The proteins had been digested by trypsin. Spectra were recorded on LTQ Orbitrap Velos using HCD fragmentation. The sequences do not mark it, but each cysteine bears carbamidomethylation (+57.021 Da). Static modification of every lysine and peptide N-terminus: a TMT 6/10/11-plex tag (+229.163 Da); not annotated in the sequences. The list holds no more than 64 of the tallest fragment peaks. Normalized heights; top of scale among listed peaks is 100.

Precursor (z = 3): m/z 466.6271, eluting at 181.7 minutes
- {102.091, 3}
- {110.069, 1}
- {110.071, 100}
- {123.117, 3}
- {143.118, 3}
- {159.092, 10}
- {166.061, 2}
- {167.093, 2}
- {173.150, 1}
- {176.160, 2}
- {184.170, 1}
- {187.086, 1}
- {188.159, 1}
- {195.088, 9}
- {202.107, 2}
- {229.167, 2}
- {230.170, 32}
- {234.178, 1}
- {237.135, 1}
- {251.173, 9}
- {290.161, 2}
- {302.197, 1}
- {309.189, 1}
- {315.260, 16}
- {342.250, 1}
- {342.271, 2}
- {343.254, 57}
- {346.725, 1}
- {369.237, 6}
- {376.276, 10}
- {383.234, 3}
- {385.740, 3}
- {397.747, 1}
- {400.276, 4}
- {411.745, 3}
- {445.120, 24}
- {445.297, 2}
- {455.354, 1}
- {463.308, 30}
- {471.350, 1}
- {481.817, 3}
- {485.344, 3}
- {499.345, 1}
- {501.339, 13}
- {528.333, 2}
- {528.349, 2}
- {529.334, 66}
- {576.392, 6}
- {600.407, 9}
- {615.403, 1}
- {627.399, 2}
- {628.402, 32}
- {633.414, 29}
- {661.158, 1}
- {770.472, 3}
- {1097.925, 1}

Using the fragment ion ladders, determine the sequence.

The neutral mass calculated from the precursor m/z 466.6271 and charge 3+ is 1396.859 Da.

y ions read from the C-terminal end; the starting point is water plus a proton (19.018):
y1 376.276: +357.258 = K(+229.16)
y2 463.308: +87.032 = S
y3 576.392: +113.084 = L/I
y4 633.414: +57.022 = G
y5 770.472: +137.058 = H
The gap from the last y ion to the whole peptide (MH+) is 627.39, which corresponds to unidentified residues

b-ion series, N-terminus onward, starting at 1.007 (a proton):
b1 343.254: +342.247 = L/I with the terminal +229.16
b2 529.334: +186.080 = W
b3 628.402: +99.068 = V

The spectrum matches LWVHGLSK, whose calculated mass is 1396.860 Da. Note that the steps do not separate L from I.

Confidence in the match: confident
Annotated peaks: 110.071 immonium H, 529.334 b2, 343.254 b1, 230.170 whole tag, 628.402 b3, 463.308 y2, 633.414 y4, 315.260 a1, 501.339 a2, 376.276 y1, 159.092 immonium W, 195.088 internal HG, 600.407 a3, 576.392 y3, 383.234 b4²⁺, 770.472 y5, 385.740 y5²⁺, 411.745 b5²⁺, 445.297 y2-H2O, 167.093 internal HG-CO, 237.135 internal VH, 615.403 y4-H2O